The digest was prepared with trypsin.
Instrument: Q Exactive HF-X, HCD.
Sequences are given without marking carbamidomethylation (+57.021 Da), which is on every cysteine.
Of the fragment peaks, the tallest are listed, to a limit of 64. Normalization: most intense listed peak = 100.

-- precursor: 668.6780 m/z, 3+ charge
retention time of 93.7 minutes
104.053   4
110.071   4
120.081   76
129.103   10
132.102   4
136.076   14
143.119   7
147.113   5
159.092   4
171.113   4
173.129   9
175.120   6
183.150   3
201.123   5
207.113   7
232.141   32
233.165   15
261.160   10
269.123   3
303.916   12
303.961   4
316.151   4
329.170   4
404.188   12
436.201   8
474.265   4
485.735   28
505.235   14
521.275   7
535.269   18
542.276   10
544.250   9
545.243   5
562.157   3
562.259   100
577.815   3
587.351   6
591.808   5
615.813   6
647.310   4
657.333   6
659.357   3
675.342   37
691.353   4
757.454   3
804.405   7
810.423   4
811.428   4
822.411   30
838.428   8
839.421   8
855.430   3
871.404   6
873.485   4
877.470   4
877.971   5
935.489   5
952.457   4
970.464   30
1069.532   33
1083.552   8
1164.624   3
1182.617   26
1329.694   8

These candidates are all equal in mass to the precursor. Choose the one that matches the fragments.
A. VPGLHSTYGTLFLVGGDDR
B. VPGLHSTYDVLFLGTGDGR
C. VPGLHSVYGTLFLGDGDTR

Pick B, VPGLHSTYDVLFLGTGDGR. In terms of matched b and y ions, the counts are 2 for A, 16 for B and 1 for C.

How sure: 99%
Annotated peaks: 110.071 is H immonium | 120.081 is F immonium | 136.076 is Y immonium | 143.119 is internal GL-28 | 171.113 is internal GL | 175.120 is y(1) | 232.141 is y(2) | 233.165 is internal LF-28 | 261.160 is internal LF | 329.170 is y(7)-18^2 | 404.188 is y(4) | 485.735 is b(9)^2 | 505.235 is y(5) | 535.269 is b(10)^2 | 544.250 is y(6)-18 | 562.259 is y(6) | 591.808 is b(11)^2 | 657.333 is y(7)-18 | 675.342 is y(7) | 804.405 is y(8)-18 | 822.411 is y(8) | 855.430 is b(8) | 935.489 is y(9) | 952.457 is b(9)-18 | 970.464 is b(9) | 1069.532 is b(10) | 1182.617 is b(11) | 1329.694 is b(12)
Apparently also in the isolation window: SLDM[+15.9949]DGIIAEVR, charge 2, m/z 667.84; its peaks: 201.123 is b(2) | 316.151 is b(3) | 474.265 is y(4) | 587.351 is y(5) | 757.454 is y(7)